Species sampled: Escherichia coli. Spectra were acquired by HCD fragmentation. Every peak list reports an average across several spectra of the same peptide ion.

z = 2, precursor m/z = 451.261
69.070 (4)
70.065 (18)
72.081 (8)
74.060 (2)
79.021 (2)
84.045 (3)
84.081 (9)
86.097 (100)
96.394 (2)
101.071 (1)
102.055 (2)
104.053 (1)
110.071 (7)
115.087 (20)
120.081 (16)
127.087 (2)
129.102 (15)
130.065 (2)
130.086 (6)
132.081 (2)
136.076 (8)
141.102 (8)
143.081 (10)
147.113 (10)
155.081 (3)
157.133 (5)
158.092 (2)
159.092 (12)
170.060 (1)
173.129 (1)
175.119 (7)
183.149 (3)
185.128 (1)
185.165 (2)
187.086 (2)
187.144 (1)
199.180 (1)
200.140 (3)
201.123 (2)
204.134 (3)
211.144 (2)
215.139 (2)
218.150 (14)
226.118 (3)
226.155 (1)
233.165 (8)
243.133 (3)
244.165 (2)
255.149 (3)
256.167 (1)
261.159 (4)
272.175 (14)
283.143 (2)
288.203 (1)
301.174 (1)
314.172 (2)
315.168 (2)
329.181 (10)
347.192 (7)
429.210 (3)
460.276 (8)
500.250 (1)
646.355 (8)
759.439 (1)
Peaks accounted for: immonium E-H2O 84.045, immonium K-NH3 84.081, immonium L/I 86.097, immonium E 102.055, a2 115.087, y1-H2O 129.102, y1-NH3 130.086, b2 143.081, y1 147.113, internal-AI-CO 157.133, immonium W 159.092, internal-AI 185.128, y2-H2O 200.140, y2-NH3 201.123, internal-IE-CO 215.139, y2 218.150, internal-IE 243.133, b3 256.167, internal-IEA 314.172, y5-NH3(2+) 315.168, y3-H2O 329.181, y3 347.192, internal-WIE 429.210, y4 460.276, internal-WIEA 500.250, y5 646.355, y6 759.439
Candidate sequences:
  AAIWIEAK 99%
Mods: none
Formula: C43H68N10O11
Calculated monoisotopic mass: 900.5069 Da
Matched intensity: 63%
Bond coverage: 6 of 7
Order taken from the database: none